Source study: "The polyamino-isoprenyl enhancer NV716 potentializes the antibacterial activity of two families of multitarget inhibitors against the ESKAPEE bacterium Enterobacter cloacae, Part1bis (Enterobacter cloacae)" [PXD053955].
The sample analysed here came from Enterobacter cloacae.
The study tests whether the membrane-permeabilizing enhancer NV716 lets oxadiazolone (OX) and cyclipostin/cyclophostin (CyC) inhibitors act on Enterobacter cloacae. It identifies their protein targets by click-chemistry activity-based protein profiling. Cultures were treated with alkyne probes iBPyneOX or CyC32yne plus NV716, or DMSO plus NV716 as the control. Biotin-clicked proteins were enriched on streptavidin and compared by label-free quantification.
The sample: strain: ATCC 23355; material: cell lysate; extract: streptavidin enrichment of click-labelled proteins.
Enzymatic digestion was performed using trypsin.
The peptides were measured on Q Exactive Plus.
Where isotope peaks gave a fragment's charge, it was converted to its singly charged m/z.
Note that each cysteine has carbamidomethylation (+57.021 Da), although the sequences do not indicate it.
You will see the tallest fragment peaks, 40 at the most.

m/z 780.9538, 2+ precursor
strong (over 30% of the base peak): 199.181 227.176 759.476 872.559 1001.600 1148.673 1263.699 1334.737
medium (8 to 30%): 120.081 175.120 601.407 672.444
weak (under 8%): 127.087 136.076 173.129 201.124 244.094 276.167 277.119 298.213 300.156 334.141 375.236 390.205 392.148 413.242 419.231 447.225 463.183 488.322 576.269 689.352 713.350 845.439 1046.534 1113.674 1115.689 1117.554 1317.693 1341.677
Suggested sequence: IIADFELSALLVTR
Chance of being right: 99%
Runners-up: none close
PTMs: none | Monoisotopic mass: 1559.8923 Da | Error: +0.5 ppm | Share of listed intensity explained: 92% | Residues the ladder does not order: none
Fragment annotation:
| m/z | ion |
|---|---|
| 120.081 | Imm-F |
| 173.129 | int. LS-CO |
| 175.120 | y1 |
| 199.181 | a2 |
| 201.124 | int. LS |
| 227.176 | b2 |
| 276.167 | y2 |
| 277.119 | int. FE |
| 298.213 | b3 |
| 300.156 | int. IAD |
| 334.141 | int. ADF |
| 375.236 | y3 |
| 390.205 | int. FEL |
| 392.148 | int. DFE |
| 413.242 | b4 |
| 447.225 | int. IADF |
| 463.183 | int. ADFE |
| 488.322 | y4 |
| 601.407 | y5 |
| 672.444 | y6 |
| 689.352 | b6 |
| 759.476 | y7 |
| 872.559 | y8 |
| 1001.600 | y9 |
| 1148.673 | y10 |
| 1263.699 | y11 |
| 1334.737 | y12 |